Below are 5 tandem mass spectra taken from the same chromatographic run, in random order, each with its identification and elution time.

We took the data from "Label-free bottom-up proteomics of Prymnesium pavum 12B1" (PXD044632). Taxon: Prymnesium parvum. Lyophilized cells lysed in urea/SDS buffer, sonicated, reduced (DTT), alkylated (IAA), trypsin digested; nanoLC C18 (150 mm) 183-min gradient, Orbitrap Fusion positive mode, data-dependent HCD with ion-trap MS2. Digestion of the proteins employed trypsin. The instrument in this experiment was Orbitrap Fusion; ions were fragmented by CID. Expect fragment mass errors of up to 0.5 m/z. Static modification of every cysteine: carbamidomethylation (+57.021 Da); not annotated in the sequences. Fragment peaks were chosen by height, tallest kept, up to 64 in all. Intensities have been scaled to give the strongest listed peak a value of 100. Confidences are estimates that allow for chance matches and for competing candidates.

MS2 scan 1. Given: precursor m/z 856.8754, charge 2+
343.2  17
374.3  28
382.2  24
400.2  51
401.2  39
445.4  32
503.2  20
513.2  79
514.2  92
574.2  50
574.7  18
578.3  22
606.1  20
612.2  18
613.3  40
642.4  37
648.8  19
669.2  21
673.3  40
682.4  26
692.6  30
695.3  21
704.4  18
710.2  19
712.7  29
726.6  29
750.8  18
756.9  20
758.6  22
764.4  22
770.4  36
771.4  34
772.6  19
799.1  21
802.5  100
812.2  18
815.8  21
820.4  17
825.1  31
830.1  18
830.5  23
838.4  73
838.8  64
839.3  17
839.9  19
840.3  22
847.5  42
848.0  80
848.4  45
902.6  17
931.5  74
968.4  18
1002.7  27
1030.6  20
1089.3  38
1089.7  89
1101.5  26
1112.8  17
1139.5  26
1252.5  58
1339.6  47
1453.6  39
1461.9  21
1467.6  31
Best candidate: VCNSYSAEEVEAQAR
Confidence: 0.99
Fragment ions: {"y7": 802.5, "y10": 1089.7, "prec-H2O²⁺": 848.0, "y8": 931.5, "y11": 1252.5, "y5": 574.2, "y12": 1339.6, "y6": 673.3, "y13": 1453.6, "y4": 445.4, "b13": 1467.6, "y3 or b3": 374.3, "y9": 1002.7, "b10": 1139.5, "b7-H2O": 764.4, "b5-H2O": 606.1}
tR = 55.1 min

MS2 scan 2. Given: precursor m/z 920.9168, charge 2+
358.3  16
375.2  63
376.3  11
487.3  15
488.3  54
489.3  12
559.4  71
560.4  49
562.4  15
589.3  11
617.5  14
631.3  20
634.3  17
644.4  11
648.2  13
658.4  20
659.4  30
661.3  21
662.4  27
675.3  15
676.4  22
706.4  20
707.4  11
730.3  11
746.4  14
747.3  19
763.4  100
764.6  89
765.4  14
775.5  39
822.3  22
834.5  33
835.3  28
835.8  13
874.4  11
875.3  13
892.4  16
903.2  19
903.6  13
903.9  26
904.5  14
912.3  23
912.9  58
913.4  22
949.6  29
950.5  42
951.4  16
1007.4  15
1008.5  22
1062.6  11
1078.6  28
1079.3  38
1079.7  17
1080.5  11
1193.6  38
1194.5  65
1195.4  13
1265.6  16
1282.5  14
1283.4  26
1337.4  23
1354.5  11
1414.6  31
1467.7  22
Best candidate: VVDNGYDEDAGFAINGGK
Confidence: 0.99
Fragment ions: {"b7 or y8": 763.4, "y6": 559.4, "y4": 375.2, "prec-NH3²⁺": 912.9, "y5": 488.3, "y12": 1193.6, "y9": 834.5, "y10": 949.6, "y11": 1078.6, "y7": 706.4, "b6-NH3": 631.3, "b12-NH3": 1265.6, "b8": 892.4, "y4-NH3": 358.3, "b9": 1007.4, "b12": 1282.5, "b7-NH3 or y8-NH3": 746.4, "b6": 648.2, "y5+i": 489.3, "y4+i": 376.3, "b8-H2O": 874.4}
tR = 73.7 min

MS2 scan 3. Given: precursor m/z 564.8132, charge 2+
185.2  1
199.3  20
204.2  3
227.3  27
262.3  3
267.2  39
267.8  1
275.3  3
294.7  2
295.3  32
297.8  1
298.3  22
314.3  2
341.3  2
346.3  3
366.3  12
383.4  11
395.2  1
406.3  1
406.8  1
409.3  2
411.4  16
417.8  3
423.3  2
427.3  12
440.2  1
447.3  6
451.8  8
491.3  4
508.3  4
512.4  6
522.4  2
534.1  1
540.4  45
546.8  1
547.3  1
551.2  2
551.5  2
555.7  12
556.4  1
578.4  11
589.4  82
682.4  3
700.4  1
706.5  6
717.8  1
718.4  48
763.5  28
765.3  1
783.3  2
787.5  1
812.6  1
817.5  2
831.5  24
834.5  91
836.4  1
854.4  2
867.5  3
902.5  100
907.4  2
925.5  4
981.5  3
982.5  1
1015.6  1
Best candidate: IIALEPTESR
Confidence: 0.99
Fragment ions: {"y8": 902.5, "y5": 589.4, "y6": 718.4, "b5": 540.4, "y5²⁺": 295.3, "b2": 227.3, "y7": 831.5, "b3": 298.3, "a2": 199.3, "b4": 411.4, "prec-H2O²⁺": 555.7, "a4": 383.4, "y8²⁺": 451.8, "a5": 512.4, "y9²⁺": 508.3, "b8": 867.5, "y2": 262.3, "b5-H2O": 522.4}
tR = 56.0 min

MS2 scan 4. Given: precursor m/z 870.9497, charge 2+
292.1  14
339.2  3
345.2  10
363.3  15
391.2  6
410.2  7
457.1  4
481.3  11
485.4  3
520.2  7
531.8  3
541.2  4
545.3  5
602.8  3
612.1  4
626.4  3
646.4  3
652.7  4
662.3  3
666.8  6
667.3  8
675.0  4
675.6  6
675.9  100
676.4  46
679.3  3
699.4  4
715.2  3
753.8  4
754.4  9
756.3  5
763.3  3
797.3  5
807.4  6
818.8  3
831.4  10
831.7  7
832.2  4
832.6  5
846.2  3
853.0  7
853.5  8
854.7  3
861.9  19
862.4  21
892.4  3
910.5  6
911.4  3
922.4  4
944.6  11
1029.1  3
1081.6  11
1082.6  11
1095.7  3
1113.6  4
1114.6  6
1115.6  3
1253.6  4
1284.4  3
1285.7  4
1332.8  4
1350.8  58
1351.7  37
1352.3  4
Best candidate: SFGVPGDHLGQTTVGIR
Confidence: 0.99
Fragment ions: {"y13²⁺": 675.9, "y13": 1350.8, "y13+i": 1351.7, "prec-H2O²⁺": 861.9, "a4": 363.3, "b3": 292.1, "y10": 1081.6, "y9": 944.6, "y8": 831.4, "y3": 345.2, "y13-H2O²⁺ or y13-NH3²⁺": 667.3, "b9": 910.5, "b4": 391.2, "b8": 797.3, "y12": 1253.6, "y13-H2O": 1332.8, "y6": 646.4, "b9+i": 911.4, "b9-H2O": 892.4}
tR = 74.2 min

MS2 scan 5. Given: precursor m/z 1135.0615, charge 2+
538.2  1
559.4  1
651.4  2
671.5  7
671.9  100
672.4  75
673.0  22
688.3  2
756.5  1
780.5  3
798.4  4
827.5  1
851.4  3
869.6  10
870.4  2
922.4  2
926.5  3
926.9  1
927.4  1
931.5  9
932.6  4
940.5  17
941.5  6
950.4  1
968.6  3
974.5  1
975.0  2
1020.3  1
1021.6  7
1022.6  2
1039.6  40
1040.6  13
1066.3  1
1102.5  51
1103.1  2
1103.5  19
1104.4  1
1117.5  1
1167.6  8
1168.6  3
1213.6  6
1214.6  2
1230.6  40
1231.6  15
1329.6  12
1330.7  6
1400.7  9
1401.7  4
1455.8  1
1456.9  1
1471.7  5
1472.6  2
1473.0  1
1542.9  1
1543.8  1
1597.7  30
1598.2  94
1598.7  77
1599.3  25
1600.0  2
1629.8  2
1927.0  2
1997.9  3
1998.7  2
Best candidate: AALAALESAAAVQPSTEETDAPR
Confidence: 0.99
Fragment ions: {"y10": 1102.5, "y11": 1230.6, "b12": 1039.6, "b11": 940.5, "y11+i": 1231.6, "b12+i": 1040.6, "y12": 1329.6, "b10": 869.6, "y13": 1400.7, "b13": 1167.6, "b12-H2O": 1021.6, "y12+i": 1330.7, "b11+i": 941.5, "y11-NH3": 1213.6, "y14": 1471.7, "y13+i": 1401.7, "b9": 798.4, "b13+i": 1168.6, "b21": 1997.9, "b9-H2O": 780.5, "b10-H2O": 851.4, "b10+i": 870.4, "b20": 1927.0, "y6": 688.3, "y14+i": 1472.6, "b21+i": 1998.7, "y11-NH3+i": 1214.6}
tR = 84.7 min